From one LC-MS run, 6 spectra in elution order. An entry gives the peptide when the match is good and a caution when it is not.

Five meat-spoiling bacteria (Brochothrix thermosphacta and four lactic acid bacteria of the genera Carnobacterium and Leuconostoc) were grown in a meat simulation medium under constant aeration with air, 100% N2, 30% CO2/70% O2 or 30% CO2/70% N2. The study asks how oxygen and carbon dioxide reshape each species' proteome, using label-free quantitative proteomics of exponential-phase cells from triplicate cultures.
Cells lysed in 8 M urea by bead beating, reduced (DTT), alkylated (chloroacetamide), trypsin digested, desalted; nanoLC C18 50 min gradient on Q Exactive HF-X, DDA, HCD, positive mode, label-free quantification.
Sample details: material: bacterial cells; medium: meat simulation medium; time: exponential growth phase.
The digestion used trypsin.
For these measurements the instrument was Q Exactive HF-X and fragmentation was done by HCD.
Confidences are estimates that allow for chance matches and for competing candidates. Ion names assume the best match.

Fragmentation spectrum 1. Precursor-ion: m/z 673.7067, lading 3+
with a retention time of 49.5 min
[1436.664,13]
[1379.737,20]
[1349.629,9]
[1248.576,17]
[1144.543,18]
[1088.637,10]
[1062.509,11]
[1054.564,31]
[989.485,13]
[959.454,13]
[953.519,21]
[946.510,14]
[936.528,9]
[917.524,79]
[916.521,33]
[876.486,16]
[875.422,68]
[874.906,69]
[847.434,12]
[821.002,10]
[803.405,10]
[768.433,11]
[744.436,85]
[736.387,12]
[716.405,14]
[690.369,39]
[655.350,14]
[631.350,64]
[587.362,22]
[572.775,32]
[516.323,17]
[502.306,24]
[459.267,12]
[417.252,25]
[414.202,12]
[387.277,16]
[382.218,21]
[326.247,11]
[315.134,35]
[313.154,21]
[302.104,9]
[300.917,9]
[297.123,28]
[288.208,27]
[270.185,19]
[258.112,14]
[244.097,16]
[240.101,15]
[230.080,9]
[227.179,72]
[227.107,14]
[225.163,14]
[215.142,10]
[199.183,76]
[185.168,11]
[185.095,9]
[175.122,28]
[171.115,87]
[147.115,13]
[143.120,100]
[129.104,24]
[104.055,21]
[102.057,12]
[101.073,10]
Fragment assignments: [(147.12, "y1"), (655.35, "y5"), (768.43, "y6"), (953.52, "y8"), (1054.56, "y9"), (1379.74, "y12"), (690.37, "y12++"), (847.43, "y15++"), (227.18, "b2"), (326.25, "b3"), (129.10, "y1-H2O"), (803.41, "y14-NH3++"), (199.18, "a2"), (315.13, "internal AQD"), (414.20, "internal VAQD"), (101.07, "imm Q"), (102.06, "imm E")]
Interpretation: LLVAQDPEVTGQIEEHIK, probability 0.90
Cleavages seen: 8 of 17 | Order not shown by the fragments: A4-D6, P7-V9, G11-Q12, E14-I17

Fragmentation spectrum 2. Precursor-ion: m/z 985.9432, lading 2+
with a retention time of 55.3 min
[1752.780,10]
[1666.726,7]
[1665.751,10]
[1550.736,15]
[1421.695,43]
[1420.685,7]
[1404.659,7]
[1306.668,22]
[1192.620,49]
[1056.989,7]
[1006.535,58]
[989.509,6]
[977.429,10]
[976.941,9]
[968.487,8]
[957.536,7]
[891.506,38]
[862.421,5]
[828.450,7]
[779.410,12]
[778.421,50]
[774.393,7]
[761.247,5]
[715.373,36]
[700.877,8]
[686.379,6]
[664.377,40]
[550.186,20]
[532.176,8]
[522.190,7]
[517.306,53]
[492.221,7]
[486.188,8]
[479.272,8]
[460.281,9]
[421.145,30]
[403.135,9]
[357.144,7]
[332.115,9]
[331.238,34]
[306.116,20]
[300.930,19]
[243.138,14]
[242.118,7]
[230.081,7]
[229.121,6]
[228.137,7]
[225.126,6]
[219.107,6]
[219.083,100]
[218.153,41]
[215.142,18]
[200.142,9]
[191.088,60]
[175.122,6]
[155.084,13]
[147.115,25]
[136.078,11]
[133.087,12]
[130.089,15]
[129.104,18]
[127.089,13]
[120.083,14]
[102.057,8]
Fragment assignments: [(147.12, "y1"), (218.15, "y2"), (331.24, "y3"), (460.28, "y4"), (517.31, "y5"), (664.38, "y6"), (778.42, "y7"), (891.51, "y8"), (1006.54, "y9"), (1192.62, "y10"), (1306.67, "y11"), (1421.70, "y12"), (1550.74, "y13"), (1665.75, "y14"), (1752.78, "y15"), (219.08, "b2"), (306.12, "b3"), (421.15, "b4"), (550.19, "b5"), (129.10, "y1-H2O"), (130.09, "y1-NH3"), (200.14, "y2-H2O"), (989.51, "y9-NH3"), (1404.66, "y12-NH3"), (155.08, "b2-CH4SO"), (242.12, "b3-CH4SO"), (357.14, "b4-CH4SO"), (403.14, "b4-H2O"), (486.19, "b5-CH4SO"), (532.18, "b5-H2O"), (761.25, "b7-H2O"), (191.09, "a2"), (522.19, "a5"), (976.94, "p-H2O++"), (977.43, "p-NH3++"), (215.14, "internal EI-CO"), (225.13, "internal EI-H2O"), (228.14, "internal LN"), (229.12, "internal DL"), (230.08, "internal N(deam)N"), (243.14, "internal EI"), (332.12, "internal SDE"), (102.06, "imm E"), (120.08, "imm F")]
Interpretation: M(ox)ASDEN(deam)NWDLNFGEIAK, probability 0.90 or M(ox)ASDENN(deam)WDLNFGEIAK, probability 0.05
Same sequence; the site is what is uncertain.
Cleavages seen: 15 of 16 | Organism: Brochothrix thermosphacta | Order not shown by the fragments: M1-A2

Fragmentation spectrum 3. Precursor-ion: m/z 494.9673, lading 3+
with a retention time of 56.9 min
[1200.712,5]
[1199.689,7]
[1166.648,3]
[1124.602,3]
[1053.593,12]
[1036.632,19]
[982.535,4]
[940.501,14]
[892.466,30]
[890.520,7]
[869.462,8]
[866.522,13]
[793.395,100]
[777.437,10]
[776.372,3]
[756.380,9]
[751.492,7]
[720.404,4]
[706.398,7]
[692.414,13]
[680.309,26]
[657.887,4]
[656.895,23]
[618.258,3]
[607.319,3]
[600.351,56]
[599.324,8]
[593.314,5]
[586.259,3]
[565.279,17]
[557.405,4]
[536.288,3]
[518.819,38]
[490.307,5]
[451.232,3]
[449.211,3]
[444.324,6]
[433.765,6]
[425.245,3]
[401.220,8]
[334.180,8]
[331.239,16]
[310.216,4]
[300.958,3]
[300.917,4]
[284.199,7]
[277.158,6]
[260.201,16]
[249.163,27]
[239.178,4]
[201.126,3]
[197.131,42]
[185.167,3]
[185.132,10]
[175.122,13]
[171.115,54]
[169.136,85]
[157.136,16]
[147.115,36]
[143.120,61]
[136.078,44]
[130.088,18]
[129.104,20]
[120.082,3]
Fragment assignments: [(147.12, "y1"), (260.20, "y2"), (331.24, "y3"), (444.32, "y4"), (557.41, "y5"), (751.49, "y6"), (866.52, "y7"), (433.77, "y7++"), (490.31, "y8++"), (1036.63, "y9"), (518.82, "y9++"), (1199.69, "y10"), (600.35, "y10++"), (656.90, "y11++"), (692.41, "y12++"), (171.12, "b2"), (284.20, "b3"), (129.10, "y1-H2O"), (130.09, "y1-NH3"), (143.12, "a2"), (157.14, "internal AL-CO"), (185.13, "internal AL"), (249.16, "internal LY-CO"), (277.16, "internal LY"), (334.18, "internal LYG"), (449.21, "internal YGID"), (536.29, "internal IDH(cam)L"), (136.08, "imm Y")]
Interpretation: VALYGIDH(cam)LIALK, probability 0.75

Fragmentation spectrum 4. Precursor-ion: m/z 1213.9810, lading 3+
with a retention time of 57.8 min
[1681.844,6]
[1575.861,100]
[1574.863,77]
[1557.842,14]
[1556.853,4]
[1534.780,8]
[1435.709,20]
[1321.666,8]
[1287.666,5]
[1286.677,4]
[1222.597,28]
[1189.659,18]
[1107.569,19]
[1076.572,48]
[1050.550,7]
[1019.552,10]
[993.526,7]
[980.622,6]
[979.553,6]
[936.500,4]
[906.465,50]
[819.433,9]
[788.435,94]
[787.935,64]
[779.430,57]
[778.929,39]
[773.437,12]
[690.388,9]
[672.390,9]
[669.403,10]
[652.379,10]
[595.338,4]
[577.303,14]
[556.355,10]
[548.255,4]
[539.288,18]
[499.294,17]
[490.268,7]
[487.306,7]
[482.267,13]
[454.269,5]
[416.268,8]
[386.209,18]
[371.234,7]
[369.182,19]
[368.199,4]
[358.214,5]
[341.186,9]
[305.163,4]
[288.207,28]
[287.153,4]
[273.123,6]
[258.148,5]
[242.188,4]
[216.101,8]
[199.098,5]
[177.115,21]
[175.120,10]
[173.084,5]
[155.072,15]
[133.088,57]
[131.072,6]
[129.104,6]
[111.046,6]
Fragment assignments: [(175.12, "y1"), (288.21, "y2"), (416.27, "y4"), (487.31, "y5"), (672.39, "y7"), (773.44, "y8"), (936.50, "y9"), (993.53, "y10"), (1050.55, "y11"), (1107.57, "y12"), (1222.60, "y13"), (1321.67, "y14"), (1435.71, "y15"), (1534.78, "y16"), (1681.84, "y17"), (556.36, "b5"), (980.62, "b9"), (979.55, "b18++"), (1286.68, "b24-NH3++")]
Interpretation: SVIKQPLTLTETVGNYNVFVNVDGGGYTGQAGAIR isolated at M+1, probability 0.75 or SVIKQPLTLTETVGNYN(deam)VFVNVDGGGYTGQAGAIR, probability 0.10 or SVIKQPLTLTETVGN(deam)YNVFVNVDGGGYTGQAGAIR, probability 0.10
Either deamidation, or the instrument picked a heavier isotope.
Organism: Brochothrix thermosphacta

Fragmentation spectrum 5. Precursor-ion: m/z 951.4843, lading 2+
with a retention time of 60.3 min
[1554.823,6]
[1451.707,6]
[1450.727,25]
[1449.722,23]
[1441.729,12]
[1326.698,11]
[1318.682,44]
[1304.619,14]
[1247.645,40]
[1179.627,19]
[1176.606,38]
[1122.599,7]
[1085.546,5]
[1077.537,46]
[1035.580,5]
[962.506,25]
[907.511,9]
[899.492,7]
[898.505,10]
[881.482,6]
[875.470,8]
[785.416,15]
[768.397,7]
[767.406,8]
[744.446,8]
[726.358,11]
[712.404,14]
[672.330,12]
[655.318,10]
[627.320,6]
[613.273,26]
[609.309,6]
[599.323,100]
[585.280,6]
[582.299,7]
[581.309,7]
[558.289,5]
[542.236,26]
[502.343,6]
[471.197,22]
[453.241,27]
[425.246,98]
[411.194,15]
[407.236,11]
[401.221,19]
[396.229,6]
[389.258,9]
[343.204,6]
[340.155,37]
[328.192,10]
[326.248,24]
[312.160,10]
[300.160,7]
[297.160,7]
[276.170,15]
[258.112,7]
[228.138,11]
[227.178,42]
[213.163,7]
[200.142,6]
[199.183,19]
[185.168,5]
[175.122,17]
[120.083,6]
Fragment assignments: [(175.12, "y1"), (401.22, "y3"), (599.32, "y5"), (712.40, "y6"), (875.47, "y7"), (962.51, "y8"), (1077.54, "y9"), (1176.61, "y10"), (1247.65, "y11"), (1318.68, "y12"), (1449.72, "y13"), (340.16, "b3"), (453.24, "b4"), (655.32, "b6"), (726.36, "b7"), (581.31, "y5-H2O"), (582.30, "y5-NH3"), (312.16, "a3"), (425.25, "a4"), (471.20, "internal D(-h2o)ELM"), (1450.73, "y13 isotope")]
Interpretation: ID(-h2o)ELMAAVDSYIPTPER, probability 0.65 or IDE(-h2o)LMAAVDSYIPTPER, probability 0.25
Same sequence; the site is what is uncertain.
Organism: Brochothrix thermosphacta

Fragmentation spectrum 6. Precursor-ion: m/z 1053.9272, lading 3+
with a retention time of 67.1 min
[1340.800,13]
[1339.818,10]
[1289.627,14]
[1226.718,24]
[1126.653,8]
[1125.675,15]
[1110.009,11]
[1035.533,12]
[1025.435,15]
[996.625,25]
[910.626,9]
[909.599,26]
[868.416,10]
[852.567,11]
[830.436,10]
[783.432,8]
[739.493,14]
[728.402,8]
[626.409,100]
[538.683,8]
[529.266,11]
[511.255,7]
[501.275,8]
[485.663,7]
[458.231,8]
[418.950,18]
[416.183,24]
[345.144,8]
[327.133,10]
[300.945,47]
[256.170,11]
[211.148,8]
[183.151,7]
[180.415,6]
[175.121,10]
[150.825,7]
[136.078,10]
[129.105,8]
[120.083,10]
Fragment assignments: [(175.12, "y1"), (626.41, "y6"), (739.49, "y7"), (852.57, "y8"), (909.60, "y9"), (996.63, "y10"), (1125.68, "y11"), (1226.72, "y12"), (1339.82, "y13"), (830.44, "b8"), (183.15, "internal LP-CO"), (211.15, "internal LP"), (120.08, "imm F")]
Interpretation: FATEGKPVLGVC(cam)NGFQILTESGLLPGALIR isolated at M+2, probability 0.80 or FATEGKPVLGVC(cam)N(deam)GFQILTESGLLPGALIR isolated at M+1, probability 0.10
Either deamidation, or the instrument picked a heavier isotope.
Organism: Brochothrix thermosphacta